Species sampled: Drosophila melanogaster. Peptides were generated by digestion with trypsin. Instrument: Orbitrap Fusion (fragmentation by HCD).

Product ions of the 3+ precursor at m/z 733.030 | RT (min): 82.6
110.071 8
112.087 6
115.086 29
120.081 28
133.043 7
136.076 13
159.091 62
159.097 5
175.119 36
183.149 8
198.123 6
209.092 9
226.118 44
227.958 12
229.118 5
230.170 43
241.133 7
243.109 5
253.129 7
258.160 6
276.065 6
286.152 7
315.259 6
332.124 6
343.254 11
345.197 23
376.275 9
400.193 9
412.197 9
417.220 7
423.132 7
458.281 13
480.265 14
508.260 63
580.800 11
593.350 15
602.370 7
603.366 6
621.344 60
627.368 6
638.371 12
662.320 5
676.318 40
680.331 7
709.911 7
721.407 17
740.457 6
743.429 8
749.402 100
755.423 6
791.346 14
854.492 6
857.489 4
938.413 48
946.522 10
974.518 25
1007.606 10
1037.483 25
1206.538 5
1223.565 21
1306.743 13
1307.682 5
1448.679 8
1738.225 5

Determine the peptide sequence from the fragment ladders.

A neutral mass of 2196.068 Da follows from the precursor at m/z 733.030 with charge 3+.

y ladder (C-terminus first), start = water + proton (19.018):
y1 175.119: +156.101 = R
y3 417.220: +242.101 = perhaps N + Q (order unknown)
y5 676.318: +259.098 = perhaps C(+57.02) + V, or M + Q (order unknown)
y6 791.346: +115.028 = D
y7 938.413: +147.067 = F
y8 1037.483: +99.070 = V
y9 1223.565: +186.082 = W
y11 1448.679: +225.114 = perhaps P + Q (order unknown)
How far from the last y ion to MH+? 748.40 = residues not identified by this step

b ions in order from the N-terminus, measured from a proton (1.007):
b1 345.197: +344.190 = D with the terminal +229.16
b2 508.260: +163.063 = Y
b3 621.344: +113.084 = L/I
b4 749.402: +128.058 = Q
b6 974.518: +225.116 = perhaps P + Q (order unknown)

Together the steps give [+229.1629]-DYLQ(225.116 Da)WVFD(259.098 Da)(242.101 Da)R, with each open stretch written as its mass. Read L as L or I.

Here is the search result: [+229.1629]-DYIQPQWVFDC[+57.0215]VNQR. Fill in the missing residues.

PQ accounts for the 225.116 gap (calc. 225.111).
C[+57.0215]V accounts for the 259.098 gap (calc. 259.099).
NQ accounts for the 242.101 gap (calc. 242.102).
Peptide mass: 2196.063 Da (calculated).

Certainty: 0.99
Peaks accounted for: Imm-R-NH3 = 112.087, Imm-F = 120.081, Imm-C(cam) = 133.043, Imm-Y = 136.076, Imm-W = 159.091, y1 = 175.119, int. QP-CO = 198.123, int. QP = 226.118, intact tag = 230.170, int. NQ = 243.109, int. DC[+57.0215] = 276.065, y2-NH3 = 286.152, b1 = 345.197, y3-NH3 = 400.193, int. PQW = 412.197, y3 = 417.220, int. FDC[+57.0215] = 423.132, a2 = 480.265, b2 = 508.260, a3 = 593.350, b3 = 621.344, y5 = 676.318, a4 = 721.407, b4 = 749.402, y6 = 791.346, y7 = 938.413, a6 = 946.522, b6 = 974.518, y8 = 1037.483, y9-NH3 = 1206.538, y9 = 1223.565, y11 = 1448.679